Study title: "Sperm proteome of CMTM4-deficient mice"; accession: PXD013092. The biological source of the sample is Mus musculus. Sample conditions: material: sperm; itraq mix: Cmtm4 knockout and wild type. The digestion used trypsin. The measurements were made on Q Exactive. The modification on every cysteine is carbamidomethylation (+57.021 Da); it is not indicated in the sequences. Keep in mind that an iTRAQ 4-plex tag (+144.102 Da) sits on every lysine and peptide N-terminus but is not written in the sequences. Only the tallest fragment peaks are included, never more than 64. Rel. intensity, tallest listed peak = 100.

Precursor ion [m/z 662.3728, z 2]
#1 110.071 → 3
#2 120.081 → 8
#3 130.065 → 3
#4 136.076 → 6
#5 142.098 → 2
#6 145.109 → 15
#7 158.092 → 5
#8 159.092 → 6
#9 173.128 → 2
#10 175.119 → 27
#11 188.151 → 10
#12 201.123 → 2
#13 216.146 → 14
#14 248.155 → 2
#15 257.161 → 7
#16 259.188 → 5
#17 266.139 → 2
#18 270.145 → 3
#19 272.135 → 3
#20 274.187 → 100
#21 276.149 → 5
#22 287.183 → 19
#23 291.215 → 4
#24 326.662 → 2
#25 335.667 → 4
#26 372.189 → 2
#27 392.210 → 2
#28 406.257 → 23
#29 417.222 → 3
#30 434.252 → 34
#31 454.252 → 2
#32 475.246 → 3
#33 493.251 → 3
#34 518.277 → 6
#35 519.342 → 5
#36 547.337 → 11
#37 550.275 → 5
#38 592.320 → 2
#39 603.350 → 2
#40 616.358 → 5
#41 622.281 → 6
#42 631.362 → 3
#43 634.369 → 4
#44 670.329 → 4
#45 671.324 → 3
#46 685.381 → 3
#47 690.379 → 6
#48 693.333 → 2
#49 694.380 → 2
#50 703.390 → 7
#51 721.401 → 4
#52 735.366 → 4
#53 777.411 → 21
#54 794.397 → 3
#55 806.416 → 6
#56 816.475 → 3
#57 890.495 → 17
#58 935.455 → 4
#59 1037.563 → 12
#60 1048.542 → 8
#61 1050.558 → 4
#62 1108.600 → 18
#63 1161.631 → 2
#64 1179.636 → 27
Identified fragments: 175.12 (y1 +R); 274.19 (y2 +V); 603.35 (y5 +LTD); 690.38 (y6 +S); 777.41 (y7 +S); 890.50 (y8 +L); 1037.56 (y9 +F); 1108.60 (y10 +A); 216.15 (b1 +A); 287.18 (b2 +A); 434.25 (b3 +F); 547.34 (b4 +L); 634.37 (b5 +S); 721.40 (b6 +S); 1050.56 (b9 +LTD); 158.09 (y1-17); 257.16 (y2-17); 372.19 (y3-17); 616.36 (b5-18); 703.39 (b6-18); 816.48 (b7-18); 188.15 (a1); 259.19 (a2); 406.26 (a3); 519.34 (a4); 173.13 (internal LS-28); 201.12 (internal LS); 120.08 (immonium F); 145.11 (cleaved tag)
Top candidate: AAFLSSLTDVR, probability 0.99
PTMs: only the fixed ones
Share of listed intensity explained: 72%
Cleavages seen: 8 of 10
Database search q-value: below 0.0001
Species: Mus musculus
Neutral mass: 1322.731 Da
Residues whose order the peaks leave open: L7-D9